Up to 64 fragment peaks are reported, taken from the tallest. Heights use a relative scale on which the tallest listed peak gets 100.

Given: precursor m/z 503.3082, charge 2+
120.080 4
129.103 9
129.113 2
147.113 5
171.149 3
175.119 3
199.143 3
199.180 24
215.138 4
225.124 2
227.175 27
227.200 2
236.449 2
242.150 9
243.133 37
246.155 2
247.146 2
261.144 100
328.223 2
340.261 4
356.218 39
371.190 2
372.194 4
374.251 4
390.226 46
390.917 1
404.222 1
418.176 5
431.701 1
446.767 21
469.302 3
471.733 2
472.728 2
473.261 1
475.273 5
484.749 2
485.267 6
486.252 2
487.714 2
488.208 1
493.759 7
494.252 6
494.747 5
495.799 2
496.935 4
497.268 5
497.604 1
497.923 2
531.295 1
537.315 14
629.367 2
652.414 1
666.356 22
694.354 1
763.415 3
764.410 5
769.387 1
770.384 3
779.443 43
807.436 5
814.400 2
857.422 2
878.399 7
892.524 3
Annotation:
- imm. R, 129.113
- y(1), 175.119
- a(2), 199.180
- b(2), 227.175
- y(2), 246.155
- b(3), 340.261
- int. LLE, 356.218
- y(3), 374.251
- y(6)^2+, 390.226
- y(7)^2+, 446.767
- b(4), 469.302
- y(4), 537.315
- y(5), 666.356
- y(6), 779.443
- y(7), 892.524
Shortlist:
1) LLLEYKAR | 99%
Formula: C47H80N12O12 | Mass error: -0.0 ppm | Share of listed intensity explained: 47%

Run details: Sample conditions: run type: standard. Precursor fragmentation: HCD. Source: synthetic peptides.